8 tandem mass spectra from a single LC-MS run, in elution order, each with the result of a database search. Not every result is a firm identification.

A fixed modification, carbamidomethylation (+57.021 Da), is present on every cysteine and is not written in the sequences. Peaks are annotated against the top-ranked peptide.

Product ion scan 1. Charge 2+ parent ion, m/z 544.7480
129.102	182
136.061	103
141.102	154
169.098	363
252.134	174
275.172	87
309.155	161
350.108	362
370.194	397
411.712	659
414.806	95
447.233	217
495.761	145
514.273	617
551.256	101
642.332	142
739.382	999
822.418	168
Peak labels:
mz,ion
514.273,y6
642.332,y7
739.382,y8
370.194,y8 2+
169.098,b2
350.108,b3
822.418,y9-H3PO4
411.712,y9-H3PO4 2+
447.233,y10-H3PO4 2+
252.134,b3-H3PO4
141.102,a2
495.761,prec-H3PO4 2+
Peptide matches:
1) PAT(ph)PQGGGAPR (probable)

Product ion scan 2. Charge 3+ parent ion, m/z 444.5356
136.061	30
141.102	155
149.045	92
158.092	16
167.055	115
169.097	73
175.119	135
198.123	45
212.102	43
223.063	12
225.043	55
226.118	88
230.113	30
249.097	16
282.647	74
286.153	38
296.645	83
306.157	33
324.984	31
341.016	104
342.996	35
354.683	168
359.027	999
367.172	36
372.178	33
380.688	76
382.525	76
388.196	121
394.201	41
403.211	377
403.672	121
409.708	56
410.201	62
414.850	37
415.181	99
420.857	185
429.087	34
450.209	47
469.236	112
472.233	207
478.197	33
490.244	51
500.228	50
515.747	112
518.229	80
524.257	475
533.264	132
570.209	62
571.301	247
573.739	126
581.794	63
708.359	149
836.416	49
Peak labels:
mz,ion
175.119,y1
306.157,y2
403.211,y3
570.209,y4
403.672,y6 2+
518.229,y8 2+
420.857,y10 3+
169.097,b2
158.092,y1-NH3
472.233,y4-H3PO4
571.301,y5-H3PO4
286.153,y5-H3PO4 2+
708.359,y6-H3PO4
354.683,y6-H3PO4 2+
836.416,y7-H3PO4
469.236,y8-H3PO4 2+
533.264,y9-H3PO4 2+
573.739,y9-NH3 2+
581.794,y10-H3PO4 2+
141.102,a2
198.123,PQ-CO internal
212.102,QT-H2O internal
226.118,PQ internal
230.113,QT internal
367.172,TQH internal
Peptide matches:
1) APQTQHVS(ph)PMR (confident)

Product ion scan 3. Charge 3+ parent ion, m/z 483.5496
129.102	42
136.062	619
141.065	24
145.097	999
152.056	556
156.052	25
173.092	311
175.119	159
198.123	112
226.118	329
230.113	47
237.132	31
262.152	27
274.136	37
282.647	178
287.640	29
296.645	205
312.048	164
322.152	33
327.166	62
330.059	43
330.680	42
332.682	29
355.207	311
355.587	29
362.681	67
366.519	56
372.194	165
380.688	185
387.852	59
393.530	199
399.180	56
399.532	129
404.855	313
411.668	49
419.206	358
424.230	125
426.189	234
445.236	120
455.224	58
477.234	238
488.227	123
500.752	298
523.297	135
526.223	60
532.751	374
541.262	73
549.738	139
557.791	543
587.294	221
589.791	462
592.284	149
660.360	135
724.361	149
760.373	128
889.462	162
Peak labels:
mz,ion
175.119,y1
322.152,y2
419.206,y3
411.668,y6 2+
526.223,y8 2+
426.189,y10 3+
173.092,b2
355.207,y3-CH4SO
488.227,y4-H3PO4
587.294,y5-H3PO4
724.361,y6-H3PO4
362.681,y6-H3PO4 2+
477.234,y8-H3PO4 2+
541.262,y9-H3PO4 2+
589.791,y10-H3PO4 2+
145.097,a2
327.166,PQT internal
455.224,PQTQ internal
592.284,PQTQH internal
Peptide matches:
1) TAPQTQHVS(ph)PM(ox)R (confident)

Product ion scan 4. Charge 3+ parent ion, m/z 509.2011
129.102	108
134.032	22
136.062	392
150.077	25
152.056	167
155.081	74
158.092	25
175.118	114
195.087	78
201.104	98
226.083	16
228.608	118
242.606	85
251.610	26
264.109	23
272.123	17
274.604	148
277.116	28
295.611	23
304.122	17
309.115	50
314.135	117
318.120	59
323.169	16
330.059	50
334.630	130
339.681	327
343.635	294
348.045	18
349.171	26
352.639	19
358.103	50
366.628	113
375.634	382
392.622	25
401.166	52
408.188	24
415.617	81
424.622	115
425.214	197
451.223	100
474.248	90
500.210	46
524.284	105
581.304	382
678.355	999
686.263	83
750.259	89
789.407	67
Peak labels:
mz,ion
175.118,y1
425.214,y3
524.284,y4
581.304,y5
678.355,y6
339.681,y6 2+
195.087,b2
424.622,b7 2+
158.092,y1-NH3
408.188,y3-NH3
314.135,b3-H2O
401.166,b4-H3PO4
274.604,b5-H3PO4 2+
318.120,b6-H3PO4 2+
358.103,b6-H2O 2+
750.259,b7-H3PO4
375.634,b7-H3PO4 2+
415.617,b7-H2O 2+
155.081,PG internal
Peptide matches:
1) HGHS(ph)M(ox)SDPGVSYR (likely)
2) HGHSM(ox)S(ph)DPGVSYR (unlikely)
These differ only in where the modification sits.

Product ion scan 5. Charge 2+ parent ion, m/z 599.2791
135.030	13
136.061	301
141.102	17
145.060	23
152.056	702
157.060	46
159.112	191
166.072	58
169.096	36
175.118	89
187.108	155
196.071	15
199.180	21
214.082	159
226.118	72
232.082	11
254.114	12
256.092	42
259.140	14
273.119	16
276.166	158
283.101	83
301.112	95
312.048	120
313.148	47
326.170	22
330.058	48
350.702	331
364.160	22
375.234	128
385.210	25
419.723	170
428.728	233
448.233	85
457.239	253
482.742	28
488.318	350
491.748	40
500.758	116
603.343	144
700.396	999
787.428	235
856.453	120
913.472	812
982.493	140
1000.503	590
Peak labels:
mz,ion
175.118,y1
276.166,y2
375.234,y3
488.318,y4
603.343,y5
700.396,y6
350.702,y6 2+
787.428,y7
187.108,b2
259.140,y2-NH3
385.210,y7-H2O 2+
856.453,y8-H3PO4
428.728,y8-H3PO4 2+
913.472,y9-H3PO4
457.239,y9-H3PO4 2+
1000.503,y10-H3PO4
500.758,y10-H3PO4 2+
169.096,b2-H2O
226.118,b3-H2O
313.148,b4-H3PO4
159.112,a2
145.060,SG internal
326.170,PDL internal
Peptide matches:
1) VSGS(ph)SPDLVTR (probable)

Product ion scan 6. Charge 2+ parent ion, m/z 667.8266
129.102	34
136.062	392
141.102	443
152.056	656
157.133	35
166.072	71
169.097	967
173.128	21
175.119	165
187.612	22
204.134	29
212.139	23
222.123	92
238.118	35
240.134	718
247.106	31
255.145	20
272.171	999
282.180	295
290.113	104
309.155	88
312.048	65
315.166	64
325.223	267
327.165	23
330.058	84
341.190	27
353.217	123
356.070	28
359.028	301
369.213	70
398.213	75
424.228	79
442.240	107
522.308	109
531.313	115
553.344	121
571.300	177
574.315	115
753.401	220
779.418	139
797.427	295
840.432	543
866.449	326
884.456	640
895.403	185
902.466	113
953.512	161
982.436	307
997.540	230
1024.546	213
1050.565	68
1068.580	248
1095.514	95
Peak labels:
mz,ion
175.119,y1
272.171,y2
895.403,y8
982.436,y9
1095.514,y10
169.097,b2
240.134,b3
353.217,b4
255.145,y2-NH3
341.190,y3-H3PO4
442.240,y4-H3PO4
797.427,y8-H3PO4
884.456,y9-H3PO4
997.540,y10-H3PO4
1068.580,y11-H3PO4
222.123,b3-H2O
141.102,a2
212.139,a3
325.223,a4
282.180,PAL internal
369.213,PALS internal
Peptide matches:
1) APALSGANLTS(ph)PR (probable)

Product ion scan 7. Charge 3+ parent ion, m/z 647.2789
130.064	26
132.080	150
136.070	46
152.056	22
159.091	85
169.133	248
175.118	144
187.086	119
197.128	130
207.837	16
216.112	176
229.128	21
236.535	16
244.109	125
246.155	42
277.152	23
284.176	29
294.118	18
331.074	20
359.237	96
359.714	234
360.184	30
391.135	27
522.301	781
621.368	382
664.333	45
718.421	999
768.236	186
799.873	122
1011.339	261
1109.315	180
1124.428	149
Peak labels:
mz,ion
175.118,y1
246.155,y2
359.237,y3
522.301,y4
621.368,y5
718.421,y6
359.714,y6 2+
664.333,y11 2+
244.109,b2
1109.315,b9
229.128,y2-NH3
799.873,y14-H3PO4 2+
1011.339,b9-H3PO4
1124.428,b10-H3PO4
216.112,a2
169.133,PV-CO internal
197.128,PV internal
277.152,YL internal
159.091,imm(W)
Peptide matches:
1) GWDS(ph)SHEDDLPVYLAR (possible)
2) GWDSS(ph)HEDDLPVYLAR (possible)
These differ only in where the modification sits.

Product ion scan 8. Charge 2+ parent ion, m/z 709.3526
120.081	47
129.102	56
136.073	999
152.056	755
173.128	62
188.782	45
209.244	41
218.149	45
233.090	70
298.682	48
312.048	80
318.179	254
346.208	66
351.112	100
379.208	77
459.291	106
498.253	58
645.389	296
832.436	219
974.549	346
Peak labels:
mz,ion
218.149,y2
346.208,y3
459.291,y4
645.389,y6
974.549,y9
129.102,y1-H2O
233.090,b2-H3PO4
136.073,imm(Y)
Peptide matches:
1) YS(ph)LSELSVLQAK (probable)

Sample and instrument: Species: Homo sapiens. Conditions of this sample: material: cancer cell line. Enzyme used for proteolysis: trypsin. Recorded on Q Exactive Plus.